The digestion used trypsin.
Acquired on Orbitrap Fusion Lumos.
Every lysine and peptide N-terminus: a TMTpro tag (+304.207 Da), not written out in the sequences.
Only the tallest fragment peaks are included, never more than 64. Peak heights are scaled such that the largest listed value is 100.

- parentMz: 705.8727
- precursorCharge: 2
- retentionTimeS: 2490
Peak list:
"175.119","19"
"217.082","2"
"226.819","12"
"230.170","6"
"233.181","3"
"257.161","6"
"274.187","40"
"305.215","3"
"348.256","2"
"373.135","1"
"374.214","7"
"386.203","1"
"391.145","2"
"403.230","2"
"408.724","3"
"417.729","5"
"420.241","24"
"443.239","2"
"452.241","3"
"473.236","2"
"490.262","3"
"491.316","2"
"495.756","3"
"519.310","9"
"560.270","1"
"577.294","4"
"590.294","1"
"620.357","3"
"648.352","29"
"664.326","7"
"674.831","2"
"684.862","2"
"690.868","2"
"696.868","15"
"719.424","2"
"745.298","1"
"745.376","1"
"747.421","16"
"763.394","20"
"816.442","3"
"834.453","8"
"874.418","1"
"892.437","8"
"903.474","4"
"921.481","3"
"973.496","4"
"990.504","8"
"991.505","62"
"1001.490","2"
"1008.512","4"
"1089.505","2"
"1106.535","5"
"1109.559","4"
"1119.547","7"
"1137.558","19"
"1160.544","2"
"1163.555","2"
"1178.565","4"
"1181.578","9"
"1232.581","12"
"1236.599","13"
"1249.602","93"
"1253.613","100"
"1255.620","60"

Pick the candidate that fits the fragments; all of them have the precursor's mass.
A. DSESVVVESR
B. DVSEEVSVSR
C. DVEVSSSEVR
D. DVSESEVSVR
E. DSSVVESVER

The answer is C. Series b and y, matched ions: 5 for A, 5 for B, 17 for C, 7 for D and 7 for E.

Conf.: 0.99
Identified fragments: 175.119 (y1 +R) | 274.187 (y2 +V) | 403.230 (y3 +E) | 490.262 (y4 +S) | 577.294 (y5 +S) | 664.326 (y6 +S) | 763.394 (y7 +V) | 892.437 (y8 +E) | 991.505 (y9 +V) | 420.241 (b1 +D) | 519.310 (b2 +V) | 648.352 (b3 +E) | 747.421 (b4 +V) | 834.453 (b5 +S) | 921.481 (b6 +S) | 1008.512 (b7 +S) | 1137.558 (b8 +E) | 257.161 (y2-NH3) | 386.203 (y3-NH3) | 473.236 (y4-NH3) | 560.270 (y5-NH3) | 874.418 (y8-H2O) | 973.496 (y9-H2O) | 816.442 (b5-H2O) | 903.474 (b6-H2O) | 990.504 (b7-H2O) | 1119.547 (b8-H2O) | 491.316 (a2) | 620.357 (a3) | 719.424 (a4) | 1109.559 (a8) | 696.868 (precursor-H2O++) | 217.082 (internal-SE) | 391.145 (internal-SSSE) | 305.215 (cleaved tag)